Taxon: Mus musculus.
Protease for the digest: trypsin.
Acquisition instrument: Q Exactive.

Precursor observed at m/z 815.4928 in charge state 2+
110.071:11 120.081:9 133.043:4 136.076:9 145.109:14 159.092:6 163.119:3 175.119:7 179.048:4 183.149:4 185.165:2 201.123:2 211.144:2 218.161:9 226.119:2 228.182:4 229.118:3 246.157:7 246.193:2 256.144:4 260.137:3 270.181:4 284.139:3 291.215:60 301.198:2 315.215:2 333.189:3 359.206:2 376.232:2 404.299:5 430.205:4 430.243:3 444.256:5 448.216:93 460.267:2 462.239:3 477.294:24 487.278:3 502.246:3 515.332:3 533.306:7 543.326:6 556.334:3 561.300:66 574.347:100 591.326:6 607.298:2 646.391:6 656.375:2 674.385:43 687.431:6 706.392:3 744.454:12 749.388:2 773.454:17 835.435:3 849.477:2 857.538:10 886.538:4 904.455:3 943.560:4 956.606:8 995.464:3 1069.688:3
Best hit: (itraq4)-TSDLIVLGLPWK(itraq4) (0.99)
PTMs: an iTRAQ 4-plex tag on the N-terminus and an iTRAQ 4-plex tag on K12
Calculated monoisotopic mass: 1628.9745 Da
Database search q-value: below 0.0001
Source protein: TAR DNA-binding protein 43 (Tardbp, Q921F2)
Precursor neutral mass: 1628.971 Da
Peak annotations:
mz,ion
145.109,intact tag
159.092,imm W
183.149,int(LP-CO)
201.123,int(DL-CO)
211.144,int(LP)
218.161,a1
229.118,int(DL)
246.157,b1
256.144,int(PW-CO)
270.181,int(VLG)
284.139,int(PW)
291.215,y1
333.189,b2
430.205,b3-H2O
448.216,b3
460.267,y2-NH3
477.294,y2
533.306,a4
556.334,y3-H2O
561.300,b4
574.347,y3
646.391,a5
656.375,b5-H2O
674.385,b5
687.431,y4
744.454,y5
773.454,b6
857.538,y6
886.538,b7
943.560,b8
956.606,y7
1069.688,y8